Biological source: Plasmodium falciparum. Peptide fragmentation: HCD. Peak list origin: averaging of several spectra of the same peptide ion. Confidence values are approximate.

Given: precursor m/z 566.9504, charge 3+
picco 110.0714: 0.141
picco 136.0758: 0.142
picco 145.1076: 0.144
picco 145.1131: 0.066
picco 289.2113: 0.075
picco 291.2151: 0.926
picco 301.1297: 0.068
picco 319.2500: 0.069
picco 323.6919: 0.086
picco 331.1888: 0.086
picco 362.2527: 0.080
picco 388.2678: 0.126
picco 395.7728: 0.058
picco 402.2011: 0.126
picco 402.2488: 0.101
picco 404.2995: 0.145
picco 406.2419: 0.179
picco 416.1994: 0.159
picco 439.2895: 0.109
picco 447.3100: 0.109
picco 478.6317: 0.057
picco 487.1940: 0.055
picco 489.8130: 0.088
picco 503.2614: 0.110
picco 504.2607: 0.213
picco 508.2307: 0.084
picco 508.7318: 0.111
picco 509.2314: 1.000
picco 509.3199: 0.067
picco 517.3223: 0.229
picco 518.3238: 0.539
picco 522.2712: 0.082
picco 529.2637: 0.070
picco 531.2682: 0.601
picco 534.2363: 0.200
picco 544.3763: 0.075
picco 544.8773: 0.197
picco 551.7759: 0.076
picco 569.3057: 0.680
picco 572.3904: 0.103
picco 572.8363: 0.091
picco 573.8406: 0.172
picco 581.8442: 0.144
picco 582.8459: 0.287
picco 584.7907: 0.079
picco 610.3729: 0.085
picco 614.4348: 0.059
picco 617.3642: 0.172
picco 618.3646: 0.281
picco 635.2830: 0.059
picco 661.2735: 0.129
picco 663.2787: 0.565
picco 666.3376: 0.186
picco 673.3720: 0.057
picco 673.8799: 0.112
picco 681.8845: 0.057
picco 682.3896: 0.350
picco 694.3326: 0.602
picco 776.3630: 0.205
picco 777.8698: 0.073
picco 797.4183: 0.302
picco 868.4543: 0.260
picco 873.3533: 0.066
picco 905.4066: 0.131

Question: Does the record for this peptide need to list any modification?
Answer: Yes, it carries an iTRAQ 4-plex tag on the N-terminus and an iTRAQ 4-plex tag on K11.

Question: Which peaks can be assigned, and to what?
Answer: y1 291.2151; y2 406.2419; y3 569.3057; y4 682.3896; y5 797.4183; y6 868.4543; y7++ 503.2614; y8++ 584.7907; b1 331.1888; b3 531.2682; b4 694.3326; b5++ 416.1994; b7++ 509.2314; a4 666.3376; int YH 301.1297; int YHAD 487.1940; Imm-H 110.0714; Imm-Y 136.0758; whole tag 145.1076

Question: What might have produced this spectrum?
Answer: (itraq4)-WAEYHADIYDK(itraq4) [confident]

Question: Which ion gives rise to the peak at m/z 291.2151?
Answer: You are looking at y1 at m/z 291.2151, which corresponds to the last residue (K), charge 1+.

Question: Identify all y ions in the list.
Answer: y1, y2, y3, y4, y5, y6, y7 and y8.